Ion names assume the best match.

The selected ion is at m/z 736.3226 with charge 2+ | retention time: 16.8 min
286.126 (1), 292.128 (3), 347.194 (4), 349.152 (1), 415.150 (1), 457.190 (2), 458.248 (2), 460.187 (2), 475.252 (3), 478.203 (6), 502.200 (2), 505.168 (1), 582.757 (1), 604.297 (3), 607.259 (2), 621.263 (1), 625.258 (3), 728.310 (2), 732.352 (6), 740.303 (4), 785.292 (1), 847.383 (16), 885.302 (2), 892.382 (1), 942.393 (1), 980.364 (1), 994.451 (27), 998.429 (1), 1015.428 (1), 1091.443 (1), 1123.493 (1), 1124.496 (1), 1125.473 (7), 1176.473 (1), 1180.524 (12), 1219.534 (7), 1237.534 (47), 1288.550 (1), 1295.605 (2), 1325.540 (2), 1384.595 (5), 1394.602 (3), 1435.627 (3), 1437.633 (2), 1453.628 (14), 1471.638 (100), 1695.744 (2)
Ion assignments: 347.194 y3, 475.252 y4, 604.297 y5, 732.352 y6, 847.383 y7, 994.451 y8, 1123.493 y9, 1180.524 y10, 1237.534 y11, 1384.595 y12, 292.128 b3, 349.152 b4, 625.258 b6, 740.303 b7, 1325.540 b12, 1219.534 y11-H2O, 460.187 b5-H2O, 607.259 b6-H2O, 980.364 b9-NH3, 1471.638 precursor, 1124.496 y9 isotope
Putative IDs:
* SFGGEFDQEQAEK (confidence 99%)
Modifications: none; Elemental formula: C63H90N16O25; Mass error: +3.0 ppm; Backbone bonds with an ion: 11 of 12; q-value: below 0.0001; Observed mass: 1470.631 Da; Order not fixed by the main ion series: A11-E12

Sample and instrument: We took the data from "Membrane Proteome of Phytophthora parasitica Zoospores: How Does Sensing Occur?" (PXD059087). The material is from Phytophthora nicotianae. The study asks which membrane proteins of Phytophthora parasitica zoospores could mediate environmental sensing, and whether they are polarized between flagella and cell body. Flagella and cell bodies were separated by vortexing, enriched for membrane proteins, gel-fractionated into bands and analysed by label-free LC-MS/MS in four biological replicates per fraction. The sample: material: zoospore flagella membrane fraction; time: zoospore stage; medium: V8 liquid medium, then 2% water agar for 7 days, zoospores released in water; extract: membrane-enriched (Mem-PER), SDS-PAGE gel band in-gel tryptic digest. Protein digestion was performed with trypsin. Instrument: timsTOF Pro.